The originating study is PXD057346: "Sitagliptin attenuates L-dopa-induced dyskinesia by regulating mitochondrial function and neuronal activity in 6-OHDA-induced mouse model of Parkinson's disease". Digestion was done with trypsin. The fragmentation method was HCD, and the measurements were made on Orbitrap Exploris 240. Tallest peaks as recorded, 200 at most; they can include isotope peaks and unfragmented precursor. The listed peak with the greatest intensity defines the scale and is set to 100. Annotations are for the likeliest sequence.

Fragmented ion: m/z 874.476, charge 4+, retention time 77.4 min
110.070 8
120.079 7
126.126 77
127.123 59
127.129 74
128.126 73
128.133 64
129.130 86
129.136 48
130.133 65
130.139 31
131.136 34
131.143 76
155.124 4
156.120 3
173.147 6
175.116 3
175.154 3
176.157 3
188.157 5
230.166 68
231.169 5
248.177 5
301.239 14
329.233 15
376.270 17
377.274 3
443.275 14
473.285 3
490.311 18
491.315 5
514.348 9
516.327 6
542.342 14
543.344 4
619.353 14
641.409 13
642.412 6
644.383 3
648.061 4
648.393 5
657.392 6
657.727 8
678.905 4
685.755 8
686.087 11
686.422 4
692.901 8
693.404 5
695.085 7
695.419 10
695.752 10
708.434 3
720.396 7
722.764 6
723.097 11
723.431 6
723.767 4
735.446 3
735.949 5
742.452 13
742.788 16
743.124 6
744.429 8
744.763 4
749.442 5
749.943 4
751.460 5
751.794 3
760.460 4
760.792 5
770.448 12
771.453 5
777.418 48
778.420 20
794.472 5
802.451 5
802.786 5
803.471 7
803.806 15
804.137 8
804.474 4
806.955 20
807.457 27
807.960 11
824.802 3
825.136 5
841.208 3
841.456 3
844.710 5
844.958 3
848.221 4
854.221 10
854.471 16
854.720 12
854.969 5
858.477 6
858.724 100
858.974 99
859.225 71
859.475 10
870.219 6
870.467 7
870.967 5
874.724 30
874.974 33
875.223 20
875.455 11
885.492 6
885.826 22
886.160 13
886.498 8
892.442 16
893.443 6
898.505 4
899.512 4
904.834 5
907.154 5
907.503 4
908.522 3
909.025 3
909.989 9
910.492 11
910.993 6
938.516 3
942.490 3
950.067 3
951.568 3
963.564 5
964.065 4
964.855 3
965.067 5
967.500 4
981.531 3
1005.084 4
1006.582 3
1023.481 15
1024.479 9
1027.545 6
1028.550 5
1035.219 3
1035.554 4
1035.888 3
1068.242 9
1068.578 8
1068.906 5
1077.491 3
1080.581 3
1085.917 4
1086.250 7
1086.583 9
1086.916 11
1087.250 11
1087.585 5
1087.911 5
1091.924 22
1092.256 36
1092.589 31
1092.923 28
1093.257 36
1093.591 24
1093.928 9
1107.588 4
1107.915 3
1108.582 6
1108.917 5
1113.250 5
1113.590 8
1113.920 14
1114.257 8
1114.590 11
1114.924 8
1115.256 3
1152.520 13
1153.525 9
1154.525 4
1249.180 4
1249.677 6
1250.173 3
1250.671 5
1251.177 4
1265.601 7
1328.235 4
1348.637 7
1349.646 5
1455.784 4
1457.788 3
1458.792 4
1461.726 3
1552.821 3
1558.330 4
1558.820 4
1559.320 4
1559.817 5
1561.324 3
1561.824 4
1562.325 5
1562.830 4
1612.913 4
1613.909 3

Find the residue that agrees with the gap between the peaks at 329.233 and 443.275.
The gap is 114.042, which matches asparagine (N), residue mass 114.043.

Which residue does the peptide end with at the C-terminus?
K (lysine).

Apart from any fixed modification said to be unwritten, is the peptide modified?
Yes. Modification entry: a TMT 6/10/11-plex tag on the N-terminus, a TMT 6/10/11-plex tag on K8, a TMT 6/10/11-plex tag on K11, oxidation on M13 and a TMT 6/10/11-plex tag on K22.

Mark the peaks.
* 376.27 = y1
* 490.31 = y2
* 619.35 = y3
* 720.40 = y4
* 777.42 = y5
* 892.44 = y6
* 1023.48 = y7
* 1152.52 = y8
* 1265.60 = y9
* 329.23 = b1
* 443.28 = b2
* 542.34 = b3
* 641.41 = b4
* 770.45 = b5
* 898.51 = b6
* 1027.55 = b7
* 692.90 = b8++
* 749.44 = b9++
* 1612.91 = b10
* 806.96 = b10++
* 657.39 = b11+++
* 695.09 = b12+++
* 824.80 = b15+++
* 473.29 = y2-NH3
* 1348.64 = y10-CH4SO
* 1461.73 = y11-CH4SO
* 301.24 = a1
* 514.35 = a3
* 742.45 = a5
* 858.48 = prec-CH4SO++++
* 870.22 = prec-NH3++++
* 230.17 = cleaved tag
* 126.13 = reporter ion
* 127.12 = reporter ion
* 127.13 = reporter ion
* 128.13 = reporter ion
* 128.13 = reporter ion
* 129.13 = reporter ion
* 129.14 = reporter ion
* 130.13 = reporter ion
* 130.14 = reporter ion
* 131.14 = reporter ion
* 131.14 = reporter ion
* 231.17 = cleaved tag isotope
* 377.27 = y1 isotope
* 491.32 = y2 isotope
* 543.34 = b3 isotope
* 642.41 = b4 isotope
* 657.73 = b11+++ isotope
* 693.40 = b8++ isotope
* 695.42 = b12+++ isotope
* 695.75 = b12+++ 2nd isotope
* 749.94 = b9++ isotope
* 771.45 = b5 isotope
* 778.42 = y5 isotope
* 807.46 = b10++ isotope
* 807.96 = b10++ 2nd isotope
* 825.14 = b15+++ isotope
* 870.47 = prec-NH3++++ isotope
* 893.44 = y6 isotope
* 899.51 = b6 isotope
* 1024.48 = y7 isotope
* 1028.55 = b7 isotope
* 1153.53 = y8 isotope
* 1154.53 = y8 2nd isotope
* 1349.65 = y10-CH4SO isotope
* 1613.91 = b10 isotope

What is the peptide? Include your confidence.
(tmt)-VNVVEQEK(tmt)IDK(tmt)LM(ox)IEMDGTENK(tmt)
Estimated probability: 99%

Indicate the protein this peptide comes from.
Alpha-enolase (Eno1, P17182), residues 82 to 103 (not unique: other genes encoding it, 1).

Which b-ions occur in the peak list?
b1, b2, b3, b4, b5, b6, b7, b8, b9, b10, b11, b12 and b15.